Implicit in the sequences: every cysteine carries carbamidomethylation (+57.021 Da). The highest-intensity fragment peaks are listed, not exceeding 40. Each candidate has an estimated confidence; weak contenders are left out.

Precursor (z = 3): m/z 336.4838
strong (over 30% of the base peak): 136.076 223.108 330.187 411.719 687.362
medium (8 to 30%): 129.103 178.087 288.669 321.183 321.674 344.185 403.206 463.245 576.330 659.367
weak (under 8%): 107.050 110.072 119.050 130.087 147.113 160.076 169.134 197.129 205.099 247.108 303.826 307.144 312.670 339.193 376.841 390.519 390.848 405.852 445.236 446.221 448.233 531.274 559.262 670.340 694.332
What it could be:
  SYT[+79.9663]IRCK 95%
Formula: C39H67N12O15PS
Calculated mass: 1006.4307 Da
Organism: Mus musculus
Stretches of unproven order: S1-T3
Fragment matches:
ion	m/z
y5-H3PO4(2+)	330.187
Y immonium	136.076
a2	223.108
y6-H3PO4(2+)	411.719
y4(2+)	288.669
y4	576.330
y5-H3PO4	659.367
y1-H2O	129.103
y3	463.245
y3-H2O	445.236
y1-NH3	130.087
y1	147.113
y3-NH3	446.221
prec-H3PO4(3+)	303.826
y2	307.144

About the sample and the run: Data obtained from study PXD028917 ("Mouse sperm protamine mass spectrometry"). This sample is of Mus musculus origin. The study looks for post-translational modifications on mouse protamine 1 to begin to understand the role of conserved non-arginine residues in sperm DNA compaction. Acid-extracted sperm protein was gel-separated, and the protamine band was digested with three different proteases, each analysed separately by LC-MS/MS. The protease used was Lys-C. Analysis was carried out on Q Exactive.